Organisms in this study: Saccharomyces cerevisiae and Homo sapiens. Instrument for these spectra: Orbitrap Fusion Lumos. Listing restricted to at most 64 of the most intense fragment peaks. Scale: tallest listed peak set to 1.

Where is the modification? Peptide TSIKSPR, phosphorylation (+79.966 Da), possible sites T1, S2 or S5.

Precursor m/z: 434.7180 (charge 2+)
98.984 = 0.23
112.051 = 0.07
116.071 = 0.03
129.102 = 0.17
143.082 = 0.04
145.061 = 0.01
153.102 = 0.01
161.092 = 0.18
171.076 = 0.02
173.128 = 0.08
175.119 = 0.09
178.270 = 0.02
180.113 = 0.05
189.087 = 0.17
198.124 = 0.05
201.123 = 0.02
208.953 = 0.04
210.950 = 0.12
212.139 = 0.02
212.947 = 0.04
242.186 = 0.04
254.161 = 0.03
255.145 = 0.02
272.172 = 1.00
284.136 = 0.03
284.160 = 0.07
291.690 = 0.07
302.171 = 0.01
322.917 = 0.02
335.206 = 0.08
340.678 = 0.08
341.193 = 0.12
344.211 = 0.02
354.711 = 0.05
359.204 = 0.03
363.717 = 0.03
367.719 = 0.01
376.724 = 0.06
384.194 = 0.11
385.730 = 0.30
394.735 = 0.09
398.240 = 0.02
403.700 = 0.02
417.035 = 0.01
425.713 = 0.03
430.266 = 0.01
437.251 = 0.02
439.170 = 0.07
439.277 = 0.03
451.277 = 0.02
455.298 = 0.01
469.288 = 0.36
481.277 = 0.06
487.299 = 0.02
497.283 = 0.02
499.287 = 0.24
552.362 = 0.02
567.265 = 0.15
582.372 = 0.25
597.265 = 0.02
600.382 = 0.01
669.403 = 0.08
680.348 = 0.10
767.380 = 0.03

The modified site is S5, giving TSIKS(ph)PR. The fragment evidence, b2+ at 189.087, y4+ at 567.265 and y5+ at 680.348, agrees with S5 but not with S2. S5, not T1, is consistent with b2+ at 189.087, y6++ at 384.194 and y4+ at 567.265.

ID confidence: 99%
Peak identities: 175.119 is y1+, 272.172 is y2+, 439.170 is y3+, 567.265 is y4+, 284.136 is y4++, 680.348 is y5+, 340.678 is y5++, 767.380 is y6+, 384.194 is y6++, 189.087 is b2+, 302.171 is b3+, 430.266 is b4+, 597.265 is b5+, 254.161 is y2-H2O+, 255.145 is y2-NH3+, 341.193 is y3-H3PO4+, 469.288 is y4-H3PO4+, 582.372 is y5-H3PO4+, 291.690 is y5-H3PO4++, 669.403 is y6-H3PO4+, 335.206 is y6-H3PO4++, 171.076 is b2-H2O+, 284.160 is b3-H2O+, 499.287 is b5-H3PO4+, 161.092 is a2+, 385.730 is precursor-H3PO4++, 425.713 is precursor-H2O++, 173.128 is int. SI-CO, 201.123 is int. SI, 242.186 is int. IK